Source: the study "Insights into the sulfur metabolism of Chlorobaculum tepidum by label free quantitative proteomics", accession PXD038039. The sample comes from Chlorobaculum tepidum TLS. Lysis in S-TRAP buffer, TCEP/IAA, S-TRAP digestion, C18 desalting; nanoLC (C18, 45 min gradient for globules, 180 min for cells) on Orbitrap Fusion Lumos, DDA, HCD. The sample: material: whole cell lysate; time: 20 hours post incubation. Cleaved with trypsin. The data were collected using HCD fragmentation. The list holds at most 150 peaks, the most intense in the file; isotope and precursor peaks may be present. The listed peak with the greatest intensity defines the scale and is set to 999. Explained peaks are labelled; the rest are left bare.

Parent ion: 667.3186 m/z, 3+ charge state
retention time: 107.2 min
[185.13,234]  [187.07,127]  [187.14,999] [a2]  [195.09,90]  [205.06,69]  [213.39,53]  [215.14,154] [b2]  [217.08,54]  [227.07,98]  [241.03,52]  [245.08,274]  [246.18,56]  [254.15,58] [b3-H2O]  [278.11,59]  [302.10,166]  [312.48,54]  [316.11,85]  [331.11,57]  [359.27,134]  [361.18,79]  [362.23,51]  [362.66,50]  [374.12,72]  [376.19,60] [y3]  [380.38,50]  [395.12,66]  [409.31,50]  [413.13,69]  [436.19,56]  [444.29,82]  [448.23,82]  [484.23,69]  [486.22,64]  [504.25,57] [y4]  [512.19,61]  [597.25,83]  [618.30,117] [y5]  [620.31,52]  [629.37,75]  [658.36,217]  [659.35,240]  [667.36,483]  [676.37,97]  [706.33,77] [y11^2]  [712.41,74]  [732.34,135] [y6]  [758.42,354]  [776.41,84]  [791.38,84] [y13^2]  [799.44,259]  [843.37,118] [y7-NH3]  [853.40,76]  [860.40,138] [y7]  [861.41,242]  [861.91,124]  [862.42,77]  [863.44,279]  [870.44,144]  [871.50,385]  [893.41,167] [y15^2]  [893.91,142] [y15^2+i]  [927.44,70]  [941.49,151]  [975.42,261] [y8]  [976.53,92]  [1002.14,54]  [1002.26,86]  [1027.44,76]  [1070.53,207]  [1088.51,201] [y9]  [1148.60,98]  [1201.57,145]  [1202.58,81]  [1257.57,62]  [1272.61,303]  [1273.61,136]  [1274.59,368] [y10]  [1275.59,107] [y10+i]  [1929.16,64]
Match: TIGM[Oxidation]IGHWIDQNNQNSR
Estimated probability: 0.99
Lower-ranked matches: none close
Calculated mass: 1998.9330 Da
Precursor error: +0.5 ppm
Bond coverage: 11 of 16
Protein's organism: Chlorobaculum tepidum
Neutral mass: 1998.934 Da
Residues whose order the peaks leave open: T1-I2, G3-M4, I5-G6, N15-R17
Looks chimeric with: GEGGYLVNALGER [z=2] - b2 187.07, y3 361.18, y6 659.35, y7 758.42, b9 861.41, y8 871.50, y11 1148.60